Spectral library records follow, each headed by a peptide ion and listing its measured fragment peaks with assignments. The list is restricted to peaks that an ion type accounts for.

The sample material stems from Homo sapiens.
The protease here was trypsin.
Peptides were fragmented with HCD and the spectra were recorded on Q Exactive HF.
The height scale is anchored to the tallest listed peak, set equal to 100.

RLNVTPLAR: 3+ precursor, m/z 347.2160
	74.060	89 <immonium T>
	86.097	56 <immonium L/I>
	87.056	4 <immonium N>
	112.087	8 <immonium R-17>
	157.133	5 <int(LA-28)>
	158.092	5 <y1-17>
	175.118	31 <y1>
	183.149	15 <int(PL-28)>
	185.128	5 <int(LA)>
	211.143	10 <int(PL)>
	228.649	18 <y4^2>
	229.129	8 <y2-17>
	246.155	12 <y2>
	270.195	6 <b2>
	282.178	4 <int(PLA)>
	292.678	5 <b5^2>
	356.239	6 <a3>
	359.239	13 <y3>
	384.234	64 <b3>
	438.280	4 <y4-18>
	439.263	8 <y4-17>
	455.307	53 <a4>
	456.291	100 <y4>
	483.302	48 <b4>
	557.343	4 <y5>
Match confidence: confident, 99%

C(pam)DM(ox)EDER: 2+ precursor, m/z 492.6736
	102.055	6 <immonium E>
	147.059	58 <a1>
	158.092	7 <y1-17>
	175.119	35 <y1>
	290.082	9 <b2>
	304.162	100 <y2>
	419.188	6 <y3>
	548.237	8 <y4>
	695.269	8 <y5>
Match confidence: confident, 99%